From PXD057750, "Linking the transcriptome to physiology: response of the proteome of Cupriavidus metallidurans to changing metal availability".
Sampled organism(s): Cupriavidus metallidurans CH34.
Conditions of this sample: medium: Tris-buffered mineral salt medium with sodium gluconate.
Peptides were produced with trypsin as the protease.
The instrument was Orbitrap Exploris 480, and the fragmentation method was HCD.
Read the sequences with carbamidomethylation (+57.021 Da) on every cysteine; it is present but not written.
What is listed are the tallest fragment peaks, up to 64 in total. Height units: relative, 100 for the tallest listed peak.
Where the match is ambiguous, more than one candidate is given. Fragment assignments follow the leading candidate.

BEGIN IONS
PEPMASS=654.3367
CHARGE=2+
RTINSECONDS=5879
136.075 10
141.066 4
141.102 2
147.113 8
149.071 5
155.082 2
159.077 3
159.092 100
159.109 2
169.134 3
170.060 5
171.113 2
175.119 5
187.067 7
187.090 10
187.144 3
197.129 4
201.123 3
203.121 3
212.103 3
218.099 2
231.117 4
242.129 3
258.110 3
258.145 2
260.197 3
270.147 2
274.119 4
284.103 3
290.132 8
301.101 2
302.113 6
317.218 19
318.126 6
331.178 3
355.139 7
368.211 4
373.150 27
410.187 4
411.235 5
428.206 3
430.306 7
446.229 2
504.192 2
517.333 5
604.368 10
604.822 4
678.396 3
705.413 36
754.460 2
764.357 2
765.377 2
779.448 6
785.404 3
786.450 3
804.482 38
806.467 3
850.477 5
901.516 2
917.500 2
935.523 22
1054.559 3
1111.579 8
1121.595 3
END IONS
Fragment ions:
mz,ion
147.11,y1
260.20,y2
317.22,y3
430.31,y4
517.33,y5
604.37,y6
705.41,y7
804.48,y8
935.52,y9
1121.60,y10
373.15,b3
504.19,b4
355.14,b3-H2O
159.08,a2
171.11,IG internal
201.12,VT internal
203.12,MV-CO internal
231.12,MV internal
258.15,SIG internal
274.12,DW-CO internal
290.13,WM-CO internal
302.11,DW internal
318.13,WM internal
159.09,imm(W)
Best candidate: ADWMVTSSIGLK
Posterior probability: 0.99
Other possibilities: none in contention
Modified residues: none
Calculated monoisotopic mass: 1306.6591 Da
Precursor error: -0.2 ppm
Cleavages seen: 10 of 11
From protein: Quinolinate synthase (nadA, Q1LJC9)
Residues: 168-179
Species: Cupriavidus metallidurans
Order taken from the database: A1-D2